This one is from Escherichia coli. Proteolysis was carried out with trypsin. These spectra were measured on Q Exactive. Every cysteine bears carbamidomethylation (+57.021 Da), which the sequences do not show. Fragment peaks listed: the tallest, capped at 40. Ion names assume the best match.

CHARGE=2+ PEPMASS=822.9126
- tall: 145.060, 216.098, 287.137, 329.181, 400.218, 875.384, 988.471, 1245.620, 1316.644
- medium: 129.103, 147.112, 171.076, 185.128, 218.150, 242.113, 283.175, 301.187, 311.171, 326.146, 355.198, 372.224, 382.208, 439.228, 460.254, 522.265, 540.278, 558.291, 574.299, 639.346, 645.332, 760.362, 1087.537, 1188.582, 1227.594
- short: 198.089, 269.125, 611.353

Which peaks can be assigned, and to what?
m/z 147.112: y1 +K
m/z 218.150: y2 +A
m/z 460.254: y4 +NQ
m/z 574.299: y5 +N
m/z 645.332: y6 +A
m/z 760.362: y7 +D
m/z 875.384: y8 +N(+0.98)
m/z 988.471: y9 +L
m/z 1087.537: y10 +V
m/z 1188.582: y11 +T
m/z 1245.620: y12 +G
m/z 1316.644: y13 +A
m/z 145.060: b2 +SG
m/z 216.098: b3 +A
m/z 329.181: b4 +L
m/z 400.218: b5 +A
m/z 558.291: b7 +GT
m/z 129.103: y1-H2O
m/z 1227.594: y12-H2O
m/z 198.089: b3-H2O
m/z 311.171: b4-H2O
m/z 382.208: b5-H2O
m/z 439.228: b6-H2O
m/z 540.278: b7-H2O
m/z 639.346: b8-H2O
m/z 301.187: a4
m/z 372.224: a5
m/z 185.128: internal-AL

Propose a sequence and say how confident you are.
SGALAGTVLN(+0.98)DANNQAK (99%)